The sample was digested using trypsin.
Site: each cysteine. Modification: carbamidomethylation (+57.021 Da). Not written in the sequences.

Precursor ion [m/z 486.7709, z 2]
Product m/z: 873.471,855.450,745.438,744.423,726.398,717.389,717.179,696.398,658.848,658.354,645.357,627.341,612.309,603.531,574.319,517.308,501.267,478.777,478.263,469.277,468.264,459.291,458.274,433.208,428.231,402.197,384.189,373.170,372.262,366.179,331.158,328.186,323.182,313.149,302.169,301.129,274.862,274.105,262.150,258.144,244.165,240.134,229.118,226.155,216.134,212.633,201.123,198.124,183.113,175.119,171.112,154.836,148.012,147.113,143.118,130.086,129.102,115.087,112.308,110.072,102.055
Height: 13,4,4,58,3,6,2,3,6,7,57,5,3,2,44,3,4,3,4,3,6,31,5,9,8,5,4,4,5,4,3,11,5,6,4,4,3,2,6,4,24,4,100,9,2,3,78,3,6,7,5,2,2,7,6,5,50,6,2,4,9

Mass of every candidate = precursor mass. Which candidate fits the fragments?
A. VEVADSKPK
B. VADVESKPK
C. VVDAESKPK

Answer: A

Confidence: high, 99%
Fragment ions: y1 at 147.113 | y2 at 244.165 | y3 at 372.262 | y4 at 459.291 | y5 at 574.319 | y6 at 645.357 | y6^2+ at 323.182 | y7 at 744.423 | y8 at 873.471 | b2 at 229.118 | b3 at 328.186 | y1-H2O at 129.102 | y1-NH3 at 130.086 | y2-H2O at 226.155 | y6-H2O at 627.341 | y8-H2O at 855.450 | y8-H2O^2+ at 428.231 | a2 at 201.123 | parent-NH3^2+ at 478.263 | int. VA-CO at 143.118 | int. VA at 171.112 | int. SK-H2O at 198.124 | int. SK at 216.134 | int. ADS at 274.105 | int. VADS at 373.170 | int. ADSK at 402.197 | imm(E) at 102.055